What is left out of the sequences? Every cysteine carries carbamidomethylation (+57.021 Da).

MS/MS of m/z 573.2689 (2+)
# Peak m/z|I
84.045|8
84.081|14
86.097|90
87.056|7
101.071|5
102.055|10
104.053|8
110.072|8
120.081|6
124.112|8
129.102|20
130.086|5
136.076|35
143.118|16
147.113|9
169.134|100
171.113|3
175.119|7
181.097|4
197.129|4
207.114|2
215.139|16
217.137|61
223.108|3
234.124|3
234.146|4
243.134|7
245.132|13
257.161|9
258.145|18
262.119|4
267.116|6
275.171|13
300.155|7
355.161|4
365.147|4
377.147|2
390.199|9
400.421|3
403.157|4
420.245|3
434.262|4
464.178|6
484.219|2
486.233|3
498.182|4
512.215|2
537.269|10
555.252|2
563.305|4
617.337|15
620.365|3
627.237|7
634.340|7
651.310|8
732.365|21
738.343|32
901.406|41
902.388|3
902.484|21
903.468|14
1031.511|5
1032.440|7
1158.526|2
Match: LMYSNFDQK
Certainty: near certain
Other candidates: none close
Modifications: none
Calculated monoisotopic mass: 1144.5223 Da
Mass error: +0.8 ppm
Intensity explained: 57%
Bond coverage: 8 of 8
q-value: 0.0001
Taxon: Schistosoma mansoni
Fragment annotation: 147.113 [y1]; 275.171 [y2]; 390.199 [y3]; 537.269 [y4]; 651.310 [y5]; 738.343 [y6]; 901.406 [y7]; 1032.440 [y8]; 245.132 [b2]; 129.102 [y1-H2O]; 130.086 [y1-NH3]; 257.161 [y2-H2O]; 258.145 [y2-NH3]; 217.137 [a2]; 234.124 [int. NF-CO]; 262.119 [int. NF]; 365.147 [int. YSN]; 377.147 [int. NFD]; 464.178 [int. SNFD]; 512.215 [int. YSNF]; 84.045 [Imm-Q-NH3]; 84.081 [Imm-K-NH3]; 86.097 [Imm-L/I]; 87.056 [Imm-N]; 101.071 [Imm-Q]; 104.053 [Imm-M]; 120.081 [Imm-F]; 136.076 [Imm-Y]

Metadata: The sample was taken from Schistosoma mansoni. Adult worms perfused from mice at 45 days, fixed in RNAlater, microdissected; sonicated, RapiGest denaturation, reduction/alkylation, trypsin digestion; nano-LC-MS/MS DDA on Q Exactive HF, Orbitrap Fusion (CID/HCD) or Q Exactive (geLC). Experimental condition: material: esophageal fragment; time: adult, 45 days after mouse infection. Protein digestion was performed with trypsin.